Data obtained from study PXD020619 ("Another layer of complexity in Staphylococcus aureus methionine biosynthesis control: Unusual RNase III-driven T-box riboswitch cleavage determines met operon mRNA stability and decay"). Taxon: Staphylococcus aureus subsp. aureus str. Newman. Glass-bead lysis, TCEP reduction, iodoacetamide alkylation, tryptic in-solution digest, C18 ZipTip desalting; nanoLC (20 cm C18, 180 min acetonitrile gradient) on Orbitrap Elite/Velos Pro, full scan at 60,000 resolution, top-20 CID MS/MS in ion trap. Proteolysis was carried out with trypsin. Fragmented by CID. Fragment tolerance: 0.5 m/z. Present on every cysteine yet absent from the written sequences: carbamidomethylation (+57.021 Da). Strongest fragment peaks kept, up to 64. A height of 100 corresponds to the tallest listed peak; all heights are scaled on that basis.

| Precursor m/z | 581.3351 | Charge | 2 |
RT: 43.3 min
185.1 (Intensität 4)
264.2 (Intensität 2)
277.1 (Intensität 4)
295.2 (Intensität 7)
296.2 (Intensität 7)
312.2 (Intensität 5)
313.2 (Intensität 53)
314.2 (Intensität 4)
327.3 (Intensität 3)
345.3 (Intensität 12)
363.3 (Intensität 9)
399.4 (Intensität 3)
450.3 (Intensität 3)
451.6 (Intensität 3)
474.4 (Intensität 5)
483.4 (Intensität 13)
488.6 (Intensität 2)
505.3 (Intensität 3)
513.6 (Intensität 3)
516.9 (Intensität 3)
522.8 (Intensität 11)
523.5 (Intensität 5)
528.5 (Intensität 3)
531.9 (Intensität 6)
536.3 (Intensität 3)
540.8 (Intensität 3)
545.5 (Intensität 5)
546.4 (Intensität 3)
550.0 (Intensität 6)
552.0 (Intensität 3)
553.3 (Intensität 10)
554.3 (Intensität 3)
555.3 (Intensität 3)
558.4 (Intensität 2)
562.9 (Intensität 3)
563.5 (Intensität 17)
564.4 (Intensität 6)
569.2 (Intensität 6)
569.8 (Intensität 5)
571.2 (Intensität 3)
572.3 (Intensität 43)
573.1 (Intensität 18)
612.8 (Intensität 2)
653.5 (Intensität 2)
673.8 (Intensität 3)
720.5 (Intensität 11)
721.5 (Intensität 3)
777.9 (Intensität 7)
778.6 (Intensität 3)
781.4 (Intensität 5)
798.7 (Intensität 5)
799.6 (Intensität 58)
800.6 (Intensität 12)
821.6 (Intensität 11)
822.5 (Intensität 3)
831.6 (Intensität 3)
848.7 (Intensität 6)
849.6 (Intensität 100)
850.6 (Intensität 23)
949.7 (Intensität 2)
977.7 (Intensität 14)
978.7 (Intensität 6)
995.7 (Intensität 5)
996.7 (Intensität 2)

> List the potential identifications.
* VPR[Label:13C(6)15N(4)]PIFEQR[Label:13C(6)15N(4)] - almost certain, 99%

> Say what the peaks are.
y2 313.2
b3-H2O 345.3
b3 363.3
y7^2 483.4
y8^2 531.9
a5 545.5
p-H2O^2 572.3
b6 720.5
b6 13C 721.5
y6-H2O 781.4
y6 799.6
y6 13C 800.6
a7 821.6
b7-H2O 831.6
b7 849.6
b7 13C 850.6
a8 949.7
b8 977.7
b8 13C 978.7

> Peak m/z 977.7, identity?
Peak at m/z 977.7, assigned b8: the first 8 residues (VPRPIFEQ), charge 1+.

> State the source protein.
Trigger factor (tig, A6QHK9), residues 49 to 57.